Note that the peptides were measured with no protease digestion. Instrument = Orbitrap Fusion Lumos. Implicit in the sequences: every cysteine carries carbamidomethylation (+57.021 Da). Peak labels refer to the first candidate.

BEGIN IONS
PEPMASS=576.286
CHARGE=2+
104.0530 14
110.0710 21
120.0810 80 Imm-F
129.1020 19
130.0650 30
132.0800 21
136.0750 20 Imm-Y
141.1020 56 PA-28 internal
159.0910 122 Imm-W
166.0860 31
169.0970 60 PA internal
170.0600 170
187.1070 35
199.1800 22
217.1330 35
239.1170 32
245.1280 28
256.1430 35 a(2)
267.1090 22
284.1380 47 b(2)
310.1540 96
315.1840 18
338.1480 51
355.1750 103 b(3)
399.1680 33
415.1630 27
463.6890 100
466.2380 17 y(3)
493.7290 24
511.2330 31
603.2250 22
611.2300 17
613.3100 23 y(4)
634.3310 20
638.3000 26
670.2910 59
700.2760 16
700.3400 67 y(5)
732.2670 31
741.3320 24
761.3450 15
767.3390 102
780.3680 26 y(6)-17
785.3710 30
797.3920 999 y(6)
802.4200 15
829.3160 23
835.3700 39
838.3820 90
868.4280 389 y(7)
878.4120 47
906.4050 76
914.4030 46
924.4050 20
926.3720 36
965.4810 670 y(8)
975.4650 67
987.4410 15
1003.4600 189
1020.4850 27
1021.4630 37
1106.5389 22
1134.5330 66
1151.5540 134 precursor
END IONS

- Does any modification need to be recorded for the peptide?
  Negative.

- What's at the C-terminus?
  Y, tyrosine.

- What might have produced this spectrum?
  WPAPSFQRY (very strong)

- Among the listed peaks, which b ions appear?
  b2 and b3.